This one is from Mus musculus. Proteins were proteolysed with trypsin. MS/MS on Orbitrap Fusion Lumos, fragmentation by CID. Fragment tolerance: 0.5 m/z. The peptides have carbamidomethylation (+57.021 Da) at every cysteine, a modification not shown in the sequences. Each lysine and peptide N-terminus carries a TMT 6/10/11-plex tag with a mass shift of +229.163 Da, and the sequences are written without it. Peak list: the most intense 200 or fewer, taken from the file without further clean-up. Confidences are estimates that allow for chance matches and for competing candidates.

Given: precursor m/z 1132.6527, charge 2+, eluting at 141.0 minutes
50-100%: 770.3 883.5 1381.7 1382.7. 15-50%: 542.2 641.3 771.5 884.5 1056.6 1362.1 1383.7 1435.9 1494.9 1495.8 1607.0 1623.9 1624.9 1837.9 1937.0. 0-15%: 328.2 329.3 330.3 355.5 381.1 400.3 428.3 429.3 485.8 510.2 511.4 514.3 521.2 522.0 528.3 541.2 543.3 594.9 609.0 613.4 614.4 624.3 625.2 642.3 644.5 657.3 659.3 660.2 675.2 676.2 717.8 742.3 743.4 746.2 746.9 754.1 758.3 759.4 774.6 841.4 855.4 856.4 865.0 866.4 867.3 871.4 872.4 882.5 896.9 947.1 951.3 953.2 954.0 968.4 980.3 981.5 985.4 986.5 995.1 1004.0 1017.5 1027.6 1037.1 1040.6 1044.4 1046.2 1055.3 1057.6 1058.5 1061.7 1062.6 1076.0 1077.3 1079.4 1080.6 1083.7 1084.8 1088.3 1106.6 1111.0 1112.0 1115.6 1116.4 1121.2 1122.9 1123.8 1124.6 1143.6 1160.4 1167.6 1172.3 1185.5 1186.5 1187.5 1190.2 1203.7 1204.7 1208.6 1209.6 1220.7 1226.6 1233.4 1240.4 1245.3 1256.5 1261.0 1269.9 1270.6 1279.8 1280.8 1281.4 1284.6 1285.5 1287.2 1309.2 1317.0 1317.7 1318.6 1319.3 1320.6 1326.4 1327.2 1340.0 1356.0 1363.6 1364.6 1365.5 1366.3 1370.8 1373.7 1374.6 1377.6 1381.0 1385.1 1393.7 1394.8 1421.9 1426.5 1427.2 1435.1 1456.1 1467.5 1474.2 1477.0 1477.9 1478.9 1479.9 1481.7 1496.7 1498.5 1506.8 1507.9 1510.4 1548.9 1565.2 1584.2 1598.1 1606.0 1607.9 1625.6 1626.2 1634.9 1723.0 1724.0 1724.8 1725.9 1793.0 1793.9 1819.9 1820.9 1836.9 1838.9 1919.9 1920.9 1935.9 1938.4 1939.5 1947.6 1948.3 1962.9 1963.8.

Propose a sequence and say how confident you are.
1) VVNVELPVEANLVWQLGR: 99%

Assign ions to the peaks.
329.3 [b(1)] | 428.3 [b(2)] | 429.3 [b(2) iso1] | 514.3 [a(3)] | 542.2 [b(3)] | 543.3 [b(3) iso1] | 613.4 [a(4)] | 641.3 [b(4)] | 642.3 [b(4) iso1] | 659.3 [y(5)] | 660.2 [y(5) iso1] | 742.3 [a(5)] | 758.3 [y(6)] | 759.4 [y(6) iso1] | 770.3 [b(5)] | 771.5 [b(5) iso1] | 866.4 [b(6)-NH3] | 867.3 [b(6)-NH3 iso1] | 871.4 [y(7)] | 883.5 [b(6)] | 884.5 [b(6) iso1] | 1056.6 [y(9)] | 1057.6 [y(9) iso1] | 1123.8 [prec-H2O 2+] | 1124.6 [prec-NH3 2+] | 1185.5 [y(10)] | 1208.6 [b(9)] | 1279.8 [b(10)] | 1280.8 [b(10) iso1] | 1284.6 [y(11)] | 1285.5 [y(11) iso1] | 1364.6 [y(12)-NH3] | 1365.5 [y(12)-NH3 iso1] | 1381.7 [y(12)] | 1477.9 [y(13)-NH3] | 1478.9 [y(13)-NH3 iso1] | 1494.9 [y(13)] | 1506.8 [b(12)] | 1623.9 [y(14)] | 1723.0 [y(15)] | 1836.9 [y(16)]